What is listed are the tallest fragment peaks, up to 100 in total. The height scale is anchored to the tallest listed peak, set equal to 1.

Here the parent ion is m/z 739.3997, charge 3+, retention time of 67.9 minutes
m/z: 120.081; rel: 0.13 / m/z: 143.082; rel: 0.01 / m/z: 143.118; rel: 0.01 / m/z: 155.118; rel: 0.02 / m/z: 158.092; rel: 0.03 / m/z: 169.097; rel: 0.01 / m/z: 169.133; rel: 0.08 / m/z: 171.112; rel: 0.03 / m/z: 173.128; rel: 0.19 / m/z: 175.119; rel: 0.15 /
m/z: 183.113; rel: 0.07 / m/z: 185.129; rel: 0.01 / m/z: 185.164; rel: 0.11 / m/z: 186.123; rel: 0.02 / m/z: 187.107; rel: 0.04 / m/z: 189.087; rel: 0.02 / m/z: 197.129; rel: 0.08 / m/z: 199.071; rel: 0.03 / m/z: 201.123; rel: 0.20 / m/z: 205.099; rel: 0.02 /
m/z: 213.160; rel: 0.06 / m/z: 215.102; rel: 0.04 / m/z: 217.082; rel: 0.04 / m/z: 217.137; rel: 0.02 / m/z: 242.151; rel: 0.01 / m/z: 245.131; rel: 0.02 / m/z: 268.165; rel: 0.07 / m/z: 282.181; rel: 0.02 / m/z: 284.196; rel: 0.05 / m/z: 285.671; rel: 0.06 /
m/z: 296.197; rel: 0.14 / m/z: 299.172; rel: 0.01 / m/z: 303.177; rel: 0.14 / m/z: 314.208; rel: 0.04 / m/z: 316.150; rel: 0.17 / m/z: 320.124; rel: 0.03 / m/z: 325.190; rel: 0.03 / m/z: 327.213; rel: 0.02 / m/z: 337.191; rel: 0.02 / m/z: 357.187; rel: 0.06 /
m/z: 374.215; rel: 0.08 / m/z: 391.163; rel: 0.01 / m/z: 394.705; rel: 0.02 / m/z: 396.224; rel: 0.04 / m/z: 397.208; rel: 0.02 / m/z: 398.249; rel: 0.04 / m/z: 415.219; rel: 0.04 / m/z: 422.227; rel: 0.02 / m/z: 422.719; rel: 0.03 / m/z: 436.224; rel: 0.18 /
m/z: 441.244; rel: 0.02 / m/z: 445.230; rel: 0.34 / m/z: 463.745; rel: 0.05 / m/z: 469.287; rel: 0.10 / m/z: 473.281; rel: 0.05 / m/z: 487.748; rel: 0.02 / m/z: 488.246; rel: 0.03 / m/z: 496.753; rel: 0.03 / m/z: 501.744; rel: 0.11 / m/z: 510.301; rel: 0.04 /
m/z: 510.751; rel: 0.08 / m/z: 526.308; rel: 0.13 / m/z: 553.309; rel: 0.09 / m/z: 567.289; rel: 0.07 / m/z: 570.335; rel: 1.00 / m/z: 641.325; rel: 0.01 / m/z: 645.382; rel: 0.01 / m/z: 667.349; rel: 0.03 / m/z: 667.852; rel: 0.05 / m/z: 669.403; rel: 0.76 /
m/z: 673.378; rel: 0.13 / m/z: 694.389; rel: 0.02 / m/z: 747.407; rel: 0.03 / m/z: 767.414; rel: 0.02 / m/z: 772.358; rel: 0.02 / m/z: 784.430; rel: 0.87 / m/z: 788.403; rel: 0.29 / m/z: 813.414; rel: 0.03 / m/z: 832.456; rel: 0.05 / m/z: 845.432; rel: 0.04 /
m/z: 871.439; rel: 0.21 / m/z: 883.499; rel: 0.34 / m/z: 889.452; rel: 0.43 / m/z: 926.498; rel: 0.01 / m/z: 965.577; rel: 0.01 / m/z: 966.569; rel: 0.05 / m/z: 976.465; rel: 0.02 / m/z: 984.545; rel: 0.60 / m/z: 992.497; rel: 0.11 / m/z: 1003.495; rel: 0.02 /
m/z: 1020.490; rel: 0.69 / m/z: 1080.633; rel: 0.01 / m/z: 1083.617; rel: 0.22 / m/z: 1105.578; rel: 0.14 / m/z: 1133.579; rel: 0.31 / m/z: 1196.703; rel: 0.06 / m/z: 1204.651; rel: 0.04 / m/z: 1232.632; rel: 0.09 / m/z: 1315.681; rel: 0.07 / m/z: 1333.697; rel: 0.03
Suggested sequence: RVAAAGFDTMLVTVDVPVAGAR
Assignment confidence: firm, 99%
Modified residues: none | Formula: C97H162N28O29S | Precursor mass error: -0.5 ppm | Share of listed intensity explained: 92% | Cleavages seen: 18 of 21 | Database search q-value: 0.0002 | From protein: Putative L-lactate dehydrogenase (lldD, P9WND5) | Taxon: Mycobacterium tuberculosis | Neutral mass: 2215.177 Da
Peak identities: 120.081 b2-17^2 | 143.082 internal-AA | 143.118 internal-VA-28 | 158.092 y1-17 | 169.133 internal-VP-28 | 171.112 internal-VA | 173.128 internal-VT-28 | 175.119 y1 | 183.113 internal-VT-18 | 185.164 internal-LV-28 | 187.107 internal-VD-28 | 189.087 internal-DT-28 | 197.129 internal-VP | 199.071 internal-DT-18 | 201.123 internal-VT | 205.099 internal-GF | 213.160 internal-LV | 215.102 internal-VD | 217.082 internal-DT | 217.137 internal-ML-28 | 242.151 internal-VAA | 245.131 internal-ML | 268.165 internal-PVA | 285.671 y6^2 | 296.197 internal-VPV | 299.172 internal-VAGA | 303.177 y3 | 314.208 internal-LVT | 316.150 internal-TVD | 320.124 internal-GFD | 325.190 internal-PVAG | 327.213 b3 | 337.191 b7^2 | 357.187 y4-17 | 374.215 y4 | 391.163 internal-AGFD | 394.705 b8^2 | 396.224 internal-PVAGA | 398.249 b4 | 415.219 internal-VTVD | 436.224 b9-18^2 | 445.230 b9^2 | 469.287 b5 | 473.281 y5 | 501.744 b10-18^2 | 510.751 b10^2 | 526.308 b6 | 553.309 y6-17 | 567.289 b11^2 | 570.335 y6 | 645.382 a7 | 667.349 b13^2 | 667.852 b13^2 iso1 | 669.403 y7 | 673.378 b7 | 784.430 y8 | 788.403 b8 | 871.439 b9-18 | 883.499 y9 | 889.452 b9 | 984.545 y10 | 992.497 a10 | 1020.490 b10 | 1083.617 y11 | 1105.578 a11 | 1133.579 b11 | 1196.703 y12 | 1315.681 b13-18 | 1333.697 b13

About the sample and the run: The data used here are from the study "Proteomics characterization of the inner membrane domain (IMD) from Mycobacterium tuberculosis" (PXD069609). The sample comes from Mycobacterium tuberculosis TBR27. Sample conditions: material: inner membrane domain fraction; medium: Middlebrook 7H9 with OADC. Digestion was done with trypsin. Tandem mass spectra were obtained on Q Exactive.